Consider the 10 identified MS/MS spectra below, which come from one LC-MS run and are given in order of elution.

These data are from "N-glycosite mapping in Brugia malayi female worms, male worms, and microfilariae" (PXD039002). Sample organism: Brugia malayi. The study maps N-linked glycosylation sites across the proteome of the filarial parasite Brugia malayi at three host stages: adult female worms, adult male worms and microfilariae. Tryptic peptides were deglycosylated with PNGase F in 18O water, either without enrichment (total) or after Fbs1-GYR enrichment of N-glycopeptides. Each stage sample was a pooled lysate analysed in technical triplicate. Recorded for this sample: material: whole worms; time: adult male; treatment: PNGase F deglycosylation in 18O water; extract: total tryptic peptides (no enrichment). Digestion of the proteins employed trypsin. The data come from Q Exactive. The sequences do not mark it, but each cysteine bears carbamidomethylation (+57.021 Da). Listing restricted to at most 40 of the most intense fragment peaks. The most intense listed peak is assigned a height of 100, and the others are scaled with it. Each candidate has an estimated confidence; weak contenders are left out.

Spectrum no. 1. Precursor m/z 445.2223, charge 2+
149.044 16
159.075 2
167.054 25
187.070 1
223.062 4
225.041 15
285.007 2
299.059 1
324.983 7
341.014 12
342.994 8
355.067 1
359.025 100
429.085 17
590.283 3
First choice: DALAQESR, probability 0.90
Monoisotopic mass: 888.4301 Da
Explained intensity: 2%
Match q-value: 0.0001
Protein: Myosin heavy chain, nonmuscle type 1, putative (Bma-nmy-1, A0A4E9EPB8)
Location: 1469-1476
Species: Brugia malayi
Assigned peaks: y5 = 590.283, b2 = 187.070, a2 = 159.075

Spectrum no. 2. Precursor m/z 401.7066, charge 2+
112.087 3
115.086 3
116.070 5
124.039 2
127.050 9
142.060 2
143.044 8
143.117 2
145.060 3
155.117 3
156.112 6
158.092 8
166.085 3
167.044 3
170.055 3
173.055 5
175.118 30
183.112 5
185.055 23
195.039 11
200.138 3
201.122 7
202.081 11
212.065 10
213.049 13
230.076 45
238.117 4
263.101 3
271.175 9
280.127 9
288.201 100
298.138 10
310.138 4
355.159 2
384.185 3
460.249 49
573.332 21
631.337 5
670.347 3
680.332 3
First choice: DNIGDLR, probability 0.95
Monoisotopic mass: 801.3981 Da
Explained intensity: 69%
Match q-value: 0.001
Protein: BMA-IFB-1, isoform b (bma-ifb-1, A0A0J9XVJ6)
Location: 345-351
Species: Brugia malayi
Assigned peaks: y1 = 175.118, y2 = 288.201, y4 = 460.249, y5 = 573.332, b2 = 230.076, y1-17 = 158.092, y2-17 = 271.175, y6-17 = 670.347, b2-18 = 212.065, b2-17 = 213.049, a2 = 202.081, int(GD-28) = 145.060, int(GD) = 173.055, Imm-R-17 = 112.087

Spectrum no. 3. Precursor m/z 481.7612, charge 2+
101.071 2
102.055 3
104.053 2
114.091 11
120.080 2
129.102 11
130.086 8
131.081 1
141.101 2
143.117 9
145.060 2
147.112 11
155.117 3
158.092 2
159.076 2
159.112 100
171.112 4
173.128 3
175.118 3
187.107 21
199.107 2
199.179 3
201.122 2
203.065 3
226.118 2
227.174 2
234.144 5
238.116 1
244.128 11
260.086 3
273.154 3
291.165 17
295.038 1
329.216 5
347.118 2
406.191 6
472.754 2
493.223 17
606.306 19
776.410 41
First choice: SVGIISDGSK, probability 0.99
Monoisotopic mass: 961.5080 Da
Explained intensity: 88%
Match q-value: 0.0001
Protein: Sodium/potassium-transporting ATPase subunit alpha (bma-eat-6, A0A0K0J331)
Location: 619-628
Species: Brugia malayi
Assigned peaks: y1 = 147.112, y2 = 234.144, y3 = 291.165, y4 = 406.191, y5 = 493.223, y6 = 606.306, y8 = 776.410, b2 = 187.107, b3 = 244.128, y1-18 = 129.102, y1-17 = 130.086, y3-18 = 273.154, b3-18 = 226.118, a2 = 159.112, parent-18^2+ = 472.754, int(GI-28) = 143.117, int(GS) = 145.060, int(GI) = 171.112, int(IS-28) = 173.128, int(II-28) = 199.179, int(IS) = 201.122, int(SD) = 203.065, int(II) = 227.174, int(SDG) = 260.086, int(SDGS) = 347.118

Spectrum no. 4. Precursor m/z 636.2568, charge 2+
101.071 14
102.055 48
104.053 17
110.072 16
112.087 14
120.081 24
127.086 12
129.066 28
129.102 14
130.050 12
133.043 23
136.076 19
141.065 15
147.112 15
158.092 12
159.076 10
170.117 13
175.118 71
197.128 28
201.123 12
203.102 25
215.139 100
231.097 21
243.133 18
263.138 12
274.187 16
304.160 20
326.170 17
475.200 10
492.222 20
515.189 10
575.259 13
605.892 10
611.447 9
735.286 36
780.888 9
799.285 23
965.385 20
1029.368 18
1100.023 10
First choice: EITECM[+15.9949]GMER, probability 0.99
Monoisotopic mass: 1270.4992 Da
Explained intensity: 61%
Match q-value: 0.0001
Assigned peaks: y1 = 175.118, y2 = 304.160, y4 = 492.222, y6 = 799.285, y8 = 1029.368, y8^2+ = 515.189, b2 = 243.133, y1-17 = 158.092, y5-64 = 575.259, y6-64 = 735.286, b3-18 = 326.170, a1 = 102.055, a2 = 215.139, int(TE-28) = 203.102, int(TE) = 231.097, Imm-M = 104.053, Imm-R-17 = 112.087, Imm-C(cam) = 133.043

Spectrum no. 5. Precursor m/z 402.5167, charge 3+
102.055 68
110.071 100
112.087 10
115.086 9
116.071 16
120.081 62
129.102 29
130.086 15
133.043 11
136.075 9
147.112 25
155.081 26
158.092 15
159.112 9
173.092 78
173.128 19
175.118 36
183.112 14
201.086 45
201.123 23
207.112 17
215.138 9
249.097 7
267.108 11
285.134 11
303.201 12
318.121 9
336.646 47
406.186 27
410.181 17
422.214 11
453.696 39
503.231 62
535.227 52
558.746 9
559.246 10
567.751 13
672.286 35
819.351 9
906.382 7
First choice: AEVSFHEACR, probability 0.99
Monoisotopic mass: 1204.5295 Da
Explained intensity: 76%
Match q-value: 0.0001
Protein: Acyl-CoA thioesterase 2 C-terminal domain-containing protein (Bm17565, A0A4E9FDT2)
Location: 145-154
Species: Brugia malayi
Assigned peaks: y1 = 175.118, y3 = 406.186, y4 = 535.227, y5 = 672.286, y5^2+ = 336.646, y6 = 819.351, y6^2+ = 410.181, y7 = 906.382, y7^2+ = 453.696, y8^2+ = 503.231, y9^2+ = 567.751, b2 = 201.086, y1-17 = 158.092, y2-17 = 318.121, y9-18^2+ = 558.746, a2 = 173.092, int(HE-18) = 249.097, int(HE) = 267.108, int(FH) = 285.134, Imm-E = 102.055, Imm-H = 110.071, Imm-R-17 = 112.087, Imm-F = 120.081, Imm-C(cam) = 133.043, y9-18^2+ isotope = 559.246

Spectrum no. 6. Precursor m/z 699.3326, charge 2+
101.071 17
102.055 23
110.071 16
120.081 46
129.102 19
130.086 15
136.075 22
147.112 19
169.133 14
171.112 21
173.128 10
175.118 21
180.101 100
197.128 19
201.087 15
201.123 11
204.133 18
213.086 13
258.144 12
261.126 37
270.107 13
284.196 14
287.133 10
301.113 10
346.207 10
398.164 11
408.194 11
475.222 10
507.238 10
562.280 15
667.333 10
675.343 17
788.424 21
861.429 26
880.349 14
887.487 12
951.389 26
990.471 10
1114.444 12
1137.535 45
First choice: IM[+15.9949]FEGELSEAQK, probability 0.99
Monoisotopic mass: 1396.6544 Da
Explained intensity: 43%
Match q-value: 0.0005
Assigned peaks: y1 = 147.112, y3 = 346.207, y5 = 562.280, y8 = 861.429, y9 = 990.471, y10 = 1137.535, b2 = 261.126, b3 = 408.194, y1-18 = 129.102, y1-17 = 130.086, y2-17 = 258.144, b2-64 = 197.128, parent-64^2+ = 667.333, Imm-Q = 101.071, Imm-E = 102.055, Imm-F = 120.081

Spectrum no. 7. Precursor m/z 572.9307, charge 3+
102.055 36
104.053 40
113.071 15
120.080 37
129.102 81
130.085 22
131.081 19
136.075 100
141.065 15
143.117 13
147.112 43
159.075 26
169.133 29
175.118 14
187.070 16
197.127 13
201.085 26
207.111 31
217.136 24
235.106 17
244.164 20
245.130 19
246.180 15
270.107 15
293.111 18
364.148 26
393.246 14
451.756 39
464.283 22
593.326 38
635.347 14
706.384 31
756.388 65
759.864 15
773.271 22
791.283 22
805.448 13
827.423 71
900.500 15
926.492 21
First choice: GTEDAEGMVAYEAFVK, probability 0.99
Monoisotopic mass: 1715.7713 Da
Explained intensity: 77%
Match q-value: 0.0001
Protein: BMA-MLC-3 (Bma-mlc-3, A0A4E9F0X4)
Location: 125-140
Species: Brugia malayi
Assigned peaks: y1 = 147.112, y2 = 246.180, y3 = 393.246, y3^2+ = 197.127, y4 = 464.283, y5 = 593.326, y6 = 756.388, y7 = 827.423, y8 = 926.492, b2 = 159.075, b8 = 791.283, y1-18 = 129.102, y1-17 = 130.085, b2-18 = 141.065, b3-18 = 270.107, b8-18 = 773.271, a2 = 131.081, int(DA) = 187.070, int(AE) = 201.085, int(AY-28) = 207.111, int(AY) = 235.106, int(YE) = 293.111, int(AYE) = 364.148, Imm-E = 102.055, Imm-M = 104.053, Imm-F = 120.080, Imm-Y = 136.075

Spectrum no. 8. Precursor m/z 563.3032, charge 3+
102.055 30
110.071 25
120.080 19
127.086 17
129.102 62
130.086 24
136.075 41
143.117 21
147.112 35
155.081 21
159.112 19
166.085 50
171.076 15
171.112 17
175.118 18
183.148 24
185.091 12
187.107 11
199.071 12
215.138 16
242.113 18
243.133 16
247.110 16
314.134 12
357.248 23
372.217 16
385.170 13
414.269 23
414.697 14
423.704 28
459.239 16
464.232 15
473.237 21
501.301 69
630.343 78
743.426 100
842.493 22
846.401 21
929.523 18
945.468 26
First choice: VM[+15.9949]KPSEASVIESGPLK, probability 0.99
Monoisotopic mass: 1686.8862 Da
Explained intensity: 75%
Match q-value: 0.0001
Protein: Prion-like-, putative (Bma-ketn-1, A0A4E9FQM8)
Location: 4365-4380
Species: Brugia malayi
Assigned peaks: y1 = 147.112, y3 = 357.248, y4 = 414.269, y5 = 501.301, y6 = 630.343, y7 = 743.426, y7^2+ = 372.217, y8 = 842.493, y9 = 929.523, b2 = 247.110, b8 = 846.401, b8^2+ = 423.704, b9 = 945.468, b9^2+ = 473.237, y1-18 = 129.102, y1-17 = 130.086, b8-18^2+ = 414.697, b9-18^2+ = 464.232, int(GP-28) = 127.086, int(GP) = 155.081, int(SV-28) = 159.112, int(PS) = 185.091, int(SV) = 187.107, int(IE-28) = 215.138, int(SGP) = 242.113, int(IE) = 243.133, int(PSE) = 314.134, int(PSEA) = 385.170, Imm-E = 102.055

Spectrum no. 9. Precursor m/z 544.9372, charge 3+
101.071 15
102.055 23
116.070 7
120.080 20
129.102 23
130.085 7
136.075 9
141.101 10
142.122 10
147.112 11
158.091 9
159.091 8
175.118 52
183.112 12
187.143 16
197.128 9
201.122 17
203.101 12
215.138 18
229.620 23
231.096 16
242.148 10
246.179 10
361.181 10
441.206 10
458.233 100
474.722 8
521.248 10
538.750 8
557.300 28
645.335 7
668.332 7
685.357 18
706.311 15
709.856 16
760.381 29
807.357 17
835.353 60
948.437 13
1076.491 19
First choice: ERDTFGELQVPADR, probability 0.99
Monoisotopic mass: 1631.7903 Da
Explained intensity: 66%
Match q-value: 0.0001
Protein: fumarate hydratase (Bma-fum-1, A0A4E9FCM9)
Location: 47-60
Species: Brugia malayi
Assigned peaks: y1 = 175.118, y3 = 361.181, y4 = 458.233, y4^2+ = 229.620, y5 = 557.300, y6 = 685.357, b6 = 706.311, b7 = 835.353, b8 = 948.437, b8^2+ = 474.722, b9 = 1076.491, b9^2+ = 538.750, y1-17 = 158.091, y4-17 = 441.206, y6-17 = 668.332, a1 = 102.055, a7 = 807.357, int(VP) = 197.128, int(LQ) = 242.148, Imm-Q = 101.071, Imm-F = 120.080

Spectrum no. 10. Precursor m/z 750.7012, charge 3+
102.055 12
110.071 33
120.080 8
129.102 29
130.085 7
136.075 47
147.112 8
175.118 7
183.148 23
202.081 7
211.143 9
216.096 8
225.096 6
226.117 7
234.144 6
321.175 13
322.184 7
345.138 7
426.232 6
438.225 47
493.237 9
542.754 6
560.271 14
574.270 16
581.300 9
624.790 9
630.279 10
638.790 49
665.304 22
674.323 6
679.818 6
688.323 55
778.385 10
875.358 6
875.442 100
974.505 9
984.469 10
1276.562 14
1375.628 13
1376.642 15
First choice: KDISHTTSNYEVPITNESSK, probability 0.99
Monoisotopic mass: 2249.0812 Da
Explained intensity: 89%
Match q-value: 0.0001
Protein: Bm7673 (Bm7673, A0A0K0JTD0)
Location: 125-144
Species: Brugia malayi
Assigned peaks: y1 = 147.112, y2 = 234.144, y3 = 321.175, y6 = 665.304, y7 = 778.385, y8 = 875.442, y8^2+ = 438.225, y9 = 974.505, b5 = 581.300, b9 = 984.469, b10^2+ = 574.270, b11 = 1276.562, b11^2+ = 638.790, b12 = 1375.628, b12^2+ = 688.323, y1-18 = 129.102, y1-17 = 130.085, b2-18 = 226.117, b4-18 = 426.232, b11-17^2+ = 630.279, int(PI-28) = 183.148, int(SN) = 202.081, int(PI) = 211.143, int(TN) = 216.096, int(SH) = 225.096, int(TNE) = 345.138, Imm-E = 102.055, Imm-H = 110.071, Imm-Y = 136.075, b12 isotope = 1376.642